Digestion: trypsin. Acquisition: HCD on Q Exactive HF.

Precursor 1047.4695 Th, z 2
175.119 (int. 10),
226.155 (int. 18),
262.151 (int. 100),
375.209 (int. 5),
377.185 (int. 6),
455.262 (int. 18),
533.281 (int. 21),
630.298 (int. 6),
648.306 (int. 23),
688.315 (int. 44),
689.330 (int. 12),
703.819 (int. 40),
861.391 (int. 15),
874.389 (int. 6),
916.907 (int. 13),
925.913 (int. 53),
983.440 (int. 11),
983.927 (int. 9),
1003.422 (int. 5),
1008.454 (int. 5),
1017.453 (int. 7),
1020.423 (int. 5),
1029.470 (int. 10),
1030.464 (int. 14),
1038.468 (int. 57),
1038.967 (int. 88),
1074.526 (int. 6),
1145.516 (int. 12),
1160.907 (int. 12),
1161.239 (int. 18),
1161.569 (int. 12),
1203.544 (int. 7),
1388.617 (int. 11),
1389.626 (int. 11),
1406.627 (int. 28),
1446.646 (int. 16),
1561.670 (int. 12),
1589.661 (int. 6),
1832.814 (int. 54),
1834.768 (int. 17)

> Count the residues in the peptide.
18 residues in total.

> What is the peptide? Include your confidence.
#1 KDELSDWSLAGEDDRDSR: very high

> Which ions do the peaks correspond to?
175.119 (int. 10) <y1>,
226.155 (int. 18) <?>,
262.151 (int. 100) <y2>,
375.209 (int. 5) <?>,
377.185 (int. 6) <y3>,
455.262 (int. 18) <?>,
533.281 (int. 21) <y4>,
630.298 (int. 6) <y5-H2O>,
648.306 (int. 23) <y5>,
688.315 (int. 44) <b6>,
689.330 (int. 12) <?>,
703.819 (int. 40) <y12^2>,
861.391 (int. 15) <y15^2>,
874.389 (int. 6) <b7>,
916.907 (int. 13) <b16^2>,
925.913 (int. 53) <y16^2>,
983.440 (int. 11) <y17^2>,
983.927 (int. 9) <?>,
1003.422 (int. 5) <y9-NH3>,
1008.454 (int. 5) <?>,
1017.453 (int. 7) <?>,
1020.423 (int. 5) <y9>,
1029.470 (int. 10) <?>,
1030.464 (int. 14) <?>,
1038.468 (int. 57) <parent-H2O^2>,
1038.967 (int. 88) <parent-NH3^2>,
1074.526 (int. 6) <b9>,
1145.516 (int. 12) <?>,
1160.907 (int. 12) <?>,
1161.239 (int. 18) <?>,
1161.569 (int. 12) <?>,
1203.544 (int. 7) <y11-NH3>,
1388.617 (int. 11) <y12-H2O>,
1389.626 (int. 11) <y12-NH3>,
1406.627 (int. 28) <y12>,
1446.646 (int. 16) <b13>,
1561.670 (int. 12) <b14>,
1589.661 (int. 6) <?>,
1832.814 (int. 54) <b16>,
1834.768 (int. 17) <?>

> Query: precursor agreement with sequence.
Taking 1047.4722 as the calculated m/z, the error equals -2.5 ppm.

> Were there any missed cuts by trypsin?
2; cleavage was missed after K1 and R15.

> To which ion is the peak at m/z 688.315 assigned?
The peak at m/z 688.315 comes from b6, that is, the first 6 residues (KDELSD), charge 1+.